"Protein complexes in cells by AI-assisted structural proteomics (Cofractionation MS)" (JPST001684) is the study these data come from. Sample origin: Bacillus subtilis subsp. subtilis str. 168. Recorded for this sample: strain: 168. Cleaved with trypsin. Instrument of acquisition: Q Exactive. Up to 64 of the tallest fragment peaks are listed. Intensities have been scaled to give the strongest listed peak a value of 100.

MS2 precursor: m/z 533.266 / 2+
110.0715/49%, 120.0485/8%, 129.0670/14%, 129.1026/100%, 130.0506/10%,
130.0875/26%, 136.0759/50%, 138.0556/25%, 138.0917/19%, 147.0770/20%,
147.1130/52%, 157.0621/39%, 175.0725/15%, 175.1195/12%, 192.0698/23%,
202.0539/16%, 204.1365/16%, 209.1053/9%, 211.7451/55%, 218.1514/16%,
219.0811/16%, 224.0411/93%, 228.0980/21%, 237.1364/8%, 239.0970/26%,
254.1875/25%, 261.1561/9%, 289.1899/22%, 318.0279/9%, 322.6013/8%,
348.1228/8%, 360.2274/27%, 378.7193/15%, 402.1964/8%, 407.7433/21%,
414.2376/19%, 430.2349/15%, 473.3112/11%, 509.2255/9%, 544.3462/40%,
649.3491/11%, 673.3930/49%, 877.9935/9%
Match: SSAM(ox)EAIAAAK
Assignment confidence: confident
Alternatives: none
Theoretical neutral mass: 1064.5172 Da; Intensity explained: 42%; Cleavages seen: 8 of 10; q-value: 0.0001; Source protein: Lichenan-specific phosphotransferase enzyme IIA component (licA, P46319); Taxon: Bacillus subtilis; Observed mass: 1064.517 Da; Residues whose order the peaks leave open: A3-M4
Fragment ions:
y1: 147.1130
y2: 218.1514
y3: 289.1899
y4: 360.2274
y5: 473.3112
y6: 544.3462
y7: 673.3930
b2: 175.0725
y1-H2O: 129.1026
y1-NH3: 130.0875
b2-H2O: 157.0621
b3-H2O: 228.0980
a2: 147.0770
int(AM(ox)E): 348.1228